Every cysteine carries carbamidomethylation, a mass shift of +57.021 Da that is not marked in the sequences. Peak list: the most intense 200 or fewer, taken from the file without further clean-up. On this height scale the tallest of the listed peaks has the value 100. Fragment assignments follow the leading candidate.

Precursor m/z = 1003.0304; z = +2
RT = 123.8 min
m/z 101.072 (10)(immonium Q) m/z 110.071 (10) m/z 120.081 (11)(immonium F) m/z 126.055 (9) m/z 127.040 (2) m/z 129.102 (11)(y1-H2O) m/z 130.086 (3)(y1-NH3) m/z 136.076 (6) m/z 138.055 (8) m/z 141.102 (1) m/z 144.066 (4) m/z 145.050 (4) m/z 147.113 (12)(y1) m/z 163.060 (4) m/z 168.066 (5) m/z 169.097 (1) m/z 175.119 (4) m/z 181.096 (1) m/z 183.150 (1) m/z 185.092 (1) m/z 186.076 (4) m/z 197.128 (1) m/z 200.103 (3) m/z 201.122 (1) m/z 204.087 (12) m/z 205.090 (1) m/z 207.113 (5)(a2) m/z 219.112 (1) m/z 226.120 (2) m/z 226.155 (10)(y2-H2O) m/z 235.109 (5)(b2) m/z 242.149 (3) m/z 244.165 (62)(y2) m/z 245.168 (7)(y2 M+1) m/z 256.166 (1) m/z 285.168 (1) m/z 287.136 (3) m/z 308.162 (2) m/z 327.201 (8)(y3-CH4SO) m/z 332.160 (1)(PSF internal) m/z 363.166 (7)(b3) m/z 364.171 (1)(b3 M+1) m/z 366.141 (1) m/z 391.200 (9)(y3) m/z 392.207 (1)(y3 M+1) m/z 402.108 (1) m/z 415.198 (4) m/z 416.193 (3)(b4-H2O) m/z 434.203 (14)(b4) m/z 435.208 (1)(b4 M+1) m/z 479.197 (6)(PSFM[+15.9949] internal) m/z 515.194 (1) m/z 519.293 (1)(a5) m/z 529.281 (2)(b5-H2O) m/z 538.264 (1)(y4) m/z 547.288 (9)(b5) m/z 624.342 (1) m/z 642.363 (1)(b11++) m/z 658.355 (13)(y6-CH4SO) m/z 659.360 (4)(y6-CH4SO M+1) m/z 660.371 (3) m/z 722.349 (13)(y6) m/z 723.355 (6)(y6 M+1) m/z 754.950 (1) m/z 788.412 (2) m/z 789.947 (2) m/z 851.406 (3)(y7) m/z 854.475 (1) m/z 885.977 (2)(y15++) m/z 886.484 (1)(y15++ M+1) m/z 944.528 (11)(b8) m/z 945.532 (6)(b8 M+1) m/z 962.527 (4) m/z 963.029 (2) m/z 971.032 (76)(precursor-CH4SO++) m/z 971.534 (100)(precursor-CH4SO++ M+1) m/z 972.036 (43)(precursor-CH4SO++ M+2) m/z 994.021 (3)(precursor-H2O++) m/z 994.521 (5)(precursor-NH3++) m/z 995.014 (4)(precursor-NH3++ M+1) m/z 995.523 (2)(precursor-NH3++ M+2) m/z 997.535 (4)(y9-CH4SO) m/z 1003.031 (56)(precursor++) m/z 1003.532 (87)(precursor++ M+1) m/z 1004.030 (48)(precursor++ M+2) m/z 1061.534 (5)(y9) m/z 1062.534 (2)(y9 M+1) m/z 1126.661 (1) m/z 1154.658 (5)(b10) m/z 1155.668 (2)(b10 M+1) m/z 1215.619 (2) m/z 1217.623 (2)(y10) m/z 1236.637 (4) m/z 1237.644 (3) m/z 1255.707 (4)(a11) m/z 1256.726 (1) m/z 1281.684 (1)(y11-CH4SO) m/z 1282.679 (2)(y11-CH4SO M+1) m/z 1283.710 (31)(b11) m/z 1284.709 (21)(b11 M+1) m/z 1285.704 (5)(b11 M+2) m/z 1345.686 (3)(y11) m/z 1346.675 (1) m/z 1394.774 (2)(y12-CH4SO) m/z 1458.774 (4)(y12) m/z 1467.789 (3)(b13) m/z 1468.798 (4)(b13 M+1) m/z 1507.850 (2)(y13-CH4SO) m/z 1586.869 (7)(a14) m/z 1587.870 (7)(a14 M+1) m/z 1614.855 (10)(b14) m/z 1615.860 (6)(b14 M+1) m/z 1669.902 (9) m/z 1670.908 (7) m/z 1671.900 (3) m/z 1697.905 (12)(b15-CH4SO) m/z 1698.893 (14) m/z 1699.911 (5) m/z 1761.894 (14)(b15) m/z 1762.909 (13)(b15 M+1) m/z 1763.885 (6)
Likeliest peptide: SFQALLQRPLEPSFM[+15.9949]PK [99%]
PTMs: oxidation on M15; Formula: C92H145N23O25S; Matched intensity: 83%; Cleavages seen: 13 of 16; Residues the ladder does not order: S1-F2, P9-L10, P12-S13

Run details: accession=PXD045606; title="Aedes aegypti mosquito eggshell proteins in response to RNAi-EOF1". The sample was obtained from Aedes aegypti aegypti. Experimental condition: material: eggshell from mature ovarian follicles; extract: 6 M guanidine hydrochloride extraction, gel band; time: 4 days after blood meal. Peptides were generated by digestion with trypsin. The experiment used Q Exactive Plus as its mass spectrometer.